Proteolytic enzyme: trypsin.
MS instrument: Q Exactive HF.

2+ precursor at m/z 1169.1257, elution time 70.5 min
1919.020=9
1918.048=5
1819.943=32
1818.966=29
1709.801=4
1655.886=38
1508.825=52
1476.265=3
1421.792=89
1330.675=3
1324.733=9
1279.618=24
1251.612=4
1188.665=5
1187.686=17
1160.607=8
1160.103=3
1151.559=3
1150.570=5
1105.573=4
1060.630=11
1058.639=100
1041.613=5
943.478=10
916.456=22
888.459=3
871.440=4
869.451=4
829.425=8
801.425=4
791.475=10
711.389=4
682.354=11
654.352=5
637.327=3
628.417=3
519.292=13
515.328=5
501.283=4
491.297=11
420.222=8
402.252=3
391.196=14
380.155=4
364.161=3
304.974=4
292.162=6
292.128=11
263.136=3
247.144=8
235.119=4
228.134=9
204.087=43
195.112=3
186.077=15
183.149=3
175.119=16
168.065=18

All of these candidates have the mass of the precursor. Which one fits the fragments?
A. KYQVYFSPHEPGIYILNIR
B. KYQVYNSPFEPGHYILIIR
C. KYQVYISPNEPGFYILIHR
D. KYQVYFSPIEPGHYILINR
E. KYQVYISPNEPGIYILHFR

Option A: KYQVYFSPHEPGIYILNIR.

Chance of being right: 0.99
Identified fragments:
175.12 → y1+
228.13 → int QV
235.12 → int PH
292.13 → int YQ
292.16 → b2+
364.16 → int PHE
391.20 → int YQV
402.25 → y3+
420.22 → b3+
491.30 → a4+
501.28 → b4-H2O+
515.33 → y4+
519.29 → b4+
628.42 → y5+
654.35 → y11-NH3++
682.35 → b5+
711.39 → y12++
791.48 → y6+
801.43 → a6+
829.43 → b6+
888.46 → a7+
916.46 → b7+
1041.61 → y9-NH3+
1058.64 → y9+
1150.57 → b9+
1160.10 → precursor-H2O++
1160.61 → precursor-NH3++
1187.69 → y10+
1251.61 → a10+
1279.62 → b10+
1324.73 → y11+
1421.79 → y12+
1508.83 → y13+
1655.89 → y14+
1709.80 → b14+
1818.97 → y15+
1918.05 → y16+